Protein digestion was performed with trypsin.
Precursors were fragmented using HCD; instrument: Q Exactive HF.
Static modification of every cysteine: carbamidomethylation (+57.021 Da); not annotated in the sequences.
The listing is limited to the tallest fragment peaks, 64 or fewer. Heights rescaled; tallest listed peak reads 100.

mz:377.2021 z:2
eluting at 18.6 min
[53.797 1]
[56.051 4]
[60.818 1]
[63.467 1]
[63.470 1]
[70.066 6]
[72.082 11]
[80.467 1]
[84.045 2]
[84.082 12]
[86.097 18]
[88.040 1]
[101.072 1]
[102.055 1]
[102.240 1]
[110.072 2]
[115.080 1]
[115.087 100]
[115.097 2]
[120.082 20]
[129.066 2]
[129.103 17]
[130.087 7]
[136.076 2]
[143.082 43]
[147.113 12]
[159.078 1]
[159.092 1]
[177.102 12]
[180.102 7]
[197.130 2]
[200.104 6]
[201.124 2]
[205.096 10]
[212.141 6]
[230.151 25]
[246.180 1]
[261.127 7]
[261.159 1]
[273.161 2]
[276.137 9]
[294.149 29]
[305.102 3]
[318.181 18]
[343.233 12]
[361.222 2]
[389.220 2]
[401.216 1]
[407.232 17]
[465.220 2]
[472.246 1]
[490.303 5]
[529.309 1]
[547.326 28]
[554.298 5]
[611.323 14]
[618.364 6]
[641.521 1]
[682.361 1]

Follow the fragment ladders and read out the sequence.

Charge 2+ and m/z 377.2021 put the neutral mass of the precursor at 752.390 Da.

y ions in order from the C-terminus, measured from water plus a proton (19.018):
y1 147.113: +128.095 = K
y2 294.149: +147.036 = M(+15.99)
y3 407.232: +113.083 = L/I
y4 554.298: +147.066 = F
y5 611.323: +57.025 = G
y6 682.361: +71.038 = A
From the last y ion to the whole peptide (MH+): 71.04 = A

Series: b; read from: N-terminus; start: a proton (1.007):
b2 143.082: +142.075 = possibly A + A
b3 200.104: +57.022 = G

AAGFLM(+15.99)K, calculated mass 752.389 Da, is the peptide that was matched. These steps cannot tell L from I.

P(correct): 0.99
What each peak is:
  84.082 K-NH3 immonium
  86.097 L/I immonium
  101.072 internal AG-CO
  115.087 a2
  120.082 F immonium
  129.066 internal AG
  129.103 y1-H2O
  130.087 y1-NH3
  143.082 b2
  147.113 y1
  177.102 internal GF-CO
  200.104 b3
  205.096 internal GF
  230.151 y2-CH4SO
  261.127 internal LM(+15.99)
  261.159 internal FL
  276.137 y2-H2O
  294.149 y2
  318.181 internal GFL
  343.233 y3-CH4SO
  389.220 y3-H2O
  407.232 y3
  465.220 internal GFLM(+15.99)
  490.303 y4-CH4SO
  547.326 y5-CH4SO
  554.298 y4
  611.323 y5
  618.364 y6-CH4SO
  682.361 y6